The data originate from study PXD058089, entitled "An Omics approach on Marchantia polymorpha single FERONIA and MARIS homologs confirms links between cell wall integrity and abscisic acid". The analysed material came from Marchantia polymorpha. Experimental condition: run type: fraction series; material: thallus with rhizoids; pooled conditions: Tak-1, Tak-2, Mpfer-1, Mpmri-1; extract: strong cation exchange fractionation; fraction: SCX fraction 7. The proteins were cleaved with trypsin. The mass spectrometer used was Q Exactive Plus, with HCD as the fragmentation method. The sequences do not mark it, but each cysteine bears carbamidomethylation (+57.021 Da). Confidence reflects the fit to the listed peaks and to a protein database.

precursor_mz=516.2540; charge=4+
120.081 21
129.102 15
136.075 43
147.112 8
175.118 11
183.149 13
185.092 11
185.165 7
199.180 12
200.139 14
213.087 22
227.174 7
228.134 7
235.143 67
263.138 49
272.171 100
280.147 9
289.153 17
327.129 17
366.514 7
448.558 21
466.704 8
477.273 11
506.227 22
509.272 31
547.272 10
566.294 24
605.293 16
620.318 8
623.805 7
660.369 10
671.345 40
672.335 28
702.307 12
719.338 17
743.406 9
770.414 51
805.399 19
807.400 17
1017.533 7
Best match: KTM[Oxidation]EVNPDNPIM[Oxidation]DELRK
Reliability: 99%
Alternative assignments: -
Mods: oxidation on M3 and oxidation on M12; Chemical formula: C85H144N24O31S2; Theoretical neutral mass: 2060.9871 Da; Share of listed intensity explained: 35%; Species: Marchantia polymorpha
Ions assigned:
y1-H2O 129.102
y1 147.112
y3-NH3++ 200.139
int. NPD 327.129
y11+++ 448.558
y8-CH4SO++ 477.273
b4 506.227
y8++ 509.272
y9++ 566.294
b5 605.293
y10++ 623.805
y5 660.369
y11++ 672.335
b6-NH3 702.307
b6 719.338
y6-CH4SO 743.406
y6 807.400
y8 1017.533